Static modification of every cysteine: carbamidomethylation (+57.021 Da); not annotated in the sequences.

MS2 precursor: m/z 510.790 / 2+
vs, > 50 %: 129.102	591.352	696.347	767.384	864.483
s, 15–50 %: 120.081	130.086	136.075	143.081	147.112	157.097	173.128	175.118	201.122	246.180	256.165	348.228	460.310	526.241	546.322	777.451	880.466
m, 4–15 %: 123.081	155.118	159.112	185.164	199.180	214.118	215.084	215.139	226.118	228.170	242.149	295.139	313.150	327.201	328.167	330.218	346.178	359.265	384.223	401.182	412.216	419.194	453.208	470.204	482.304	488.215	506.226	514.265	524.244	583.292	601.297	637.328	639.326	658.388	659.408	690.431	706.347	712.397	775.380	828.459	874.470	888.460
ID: [Carbamyl]-LSSVMTIVK
Estimated confidence: 99%
Modified residues: carbamylation on the N-terminus
Formula: C44H81N11O14S
Share of listed intensity explained: 41%
Cleavages seen: 7 of 8
From protein: rRNA methyltransferase 3, mitochondrial (MRM3, Q9HC36)
Stretches of unproven order: S3-V4
Peak assignments: 129.102 (a1); 864.483 (y8); 591.352 (y5); 157.097 (b1); 777.451 (y7); 147.112 (y1); 246.180 (y2); 460.310 (y4); 130.086 (y1-NH3); 226.118 (b2-H2O); 874.470 (b8); 313.150 (b3-H2O); 328.167 (internal-MTI-H2O); 359.265 (y3); 346.178 (internal-MTI); 412.216 (b4-H2O); 419.194 (internal-SVMT); 228.170 (y2-H2O)

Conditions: Sample species: Homo sapiens. Recorded for this sample: run type: fraction series; strain: HEK293; material: cells; dose: 1 mg peptide; fraction: 04. Protease used: trypsin. Fragmented by HCD.